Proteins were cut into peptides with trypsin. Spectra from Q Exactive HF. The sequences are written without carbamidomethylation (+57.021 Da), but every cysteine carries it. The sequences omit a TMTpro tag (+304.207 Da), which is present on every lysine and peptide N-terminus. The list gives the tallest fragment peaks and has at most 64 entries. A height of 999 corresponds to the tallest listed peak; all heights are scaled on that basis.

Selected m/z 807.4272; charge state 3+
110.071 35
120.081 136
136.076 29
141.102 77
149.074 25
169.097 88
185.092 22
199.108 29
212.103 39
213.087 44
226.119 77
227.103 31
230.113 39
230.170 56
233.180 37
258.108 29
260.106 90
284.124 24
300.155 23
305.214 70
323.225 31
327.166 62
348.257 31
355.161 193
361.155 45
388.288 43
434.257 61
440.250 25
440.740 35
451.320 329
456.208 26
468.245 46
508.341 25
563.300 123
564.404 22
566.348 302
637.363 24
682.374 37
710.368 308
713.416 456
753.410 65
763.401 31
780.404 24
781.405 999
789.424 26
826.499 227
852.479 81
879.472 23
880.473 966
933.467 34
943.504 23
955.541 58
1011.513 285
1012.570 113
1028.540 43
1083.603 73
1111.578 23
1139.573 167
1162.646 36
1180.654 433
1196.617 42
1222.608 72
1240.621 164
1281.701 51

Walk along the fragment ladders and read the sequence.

The precursor appears at m/z 807.4272 with charge 3+; its neutral mass is 2419.260 Da.

y fragments, read from the C-terminus, starting with one water and one proton (19.018):
y1 451.320: +432.302 = K(+304.21)
y2 566.348: +115.028 = D
y3 713.416: +147.068 = F
y4 826.499: +113.083 = L/I
y5 955.541: +129.042 = E
y6 1012.570: +57.029 = G
y7 1083.603: +71.033 = A
y8 1180.654: +97.051 = P
y9 1281.701: +101.047 = T
From the final y ion to the full peptide (MH+): 1138.57 = a gap of unknown composition

Stepping through the b ions from the N-terminus, beginning from a proton (1.007):
b1 434.257: +433.250 = E with the terminal +304.21
b2 563.300: +129.043 = E
b3 710.368: +147.068 = F
b4 781.405: +71.037 = A
b5 880.473: +99.068 = V
b6 1011.513: +131.040 = M
b7 1139.573: +128.060 = Q
b8 1240.621: +101.048 = T

The peptide matched here is EEFAVMQTPAGELFDK; its mass is calculated as 2419.259 Da. Caveat: nothing in these steps tells L from I.

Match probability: 99%
Fragment matches: b4 at 781.405; b5 at 880.473; y3 at 713.416; y8 at 1180.654; y1 at 451.320; b3 at 710.368; y2 at 566.348; b6 at 1011.513; y4 at 826.499; int PAGE at 355.161; b7 at 1139.573; b8 at 1240.621; Imm-F at 120.081; b2 at 563.300; y6 at 1012.570; int MQ at 260.106; int PA at 169.097; a5 at 852.479; int PAG at 226.119; int PA-CO at 141.102; y7 at 1083.603; b8-H2O at 1222.608; cleaved tag at 305.214; a4 at 753.410; int QTP at 327.166; b1 at 434.257; y5 at 955.541; y9 at 1281.701; int PAGEL at 468.245; int MQT at 361.155; int QT-H2O at 212.103; int QT at 230.113; a3 at 682.374; y8-H2O at 1162.646; b4-H2O at 763.401; int TP at 199.108; int AGE at 258.108; int GEL at 300.155; a7 at 1111.578